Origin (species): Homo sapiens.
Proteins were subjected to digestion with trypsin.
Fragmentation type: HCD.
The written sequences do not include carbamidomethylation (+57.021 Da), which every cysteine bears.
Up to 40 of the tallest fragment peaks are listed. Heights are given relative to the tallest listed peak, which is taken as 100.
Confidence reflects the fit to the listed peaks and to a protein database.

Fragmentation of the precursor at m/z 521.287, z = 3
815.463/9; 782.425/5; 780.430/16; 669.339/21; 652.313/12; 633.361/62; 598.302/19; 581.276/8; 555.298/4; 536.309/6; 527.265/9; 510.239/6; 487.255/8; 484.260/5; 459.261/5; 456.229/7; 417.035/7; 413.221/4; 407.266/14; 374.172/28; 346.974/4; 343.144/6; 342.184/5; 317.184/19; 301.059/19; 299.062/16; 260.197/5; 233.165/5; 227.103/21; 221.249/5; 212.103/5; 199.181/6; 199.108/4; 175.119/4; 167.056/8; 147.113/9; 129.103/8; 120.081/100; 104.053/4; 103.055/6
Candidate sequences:
  NPMLAAALFPEFLK [0.99]
Modifications: none | Intensity explained: 81% | Source protein: FHF complex subunit HOOK-interacting protein 1A (FHIP1A, Q05DH4) | Location: 1002-1015 | Measured neutral mass: 1560.839 Da
Fragment assignments:
imm M	104.05
imm F	120.08
y1-H2O	129.10
y1	147.11
internal PE-CO	199.11
b2	212.10
internal PE	227.10
y2	260.20
y5(2+)	317.18
internal PML	342.18
b3	343.14
internal FPE	374.17
y3	407.27
internal PMLA	413.22
b4	456.23
internal PMLAA	484.26
internal LFPE	487.26
b5-NH3	510.24
b5	527.27
y4	536.31
internal PMLAAA	555.30
b6-NH3	581.28
b6	598.30
y5	633.36
b7-NH3	652.31
b7	669.34
y6	780.43
b8	782.43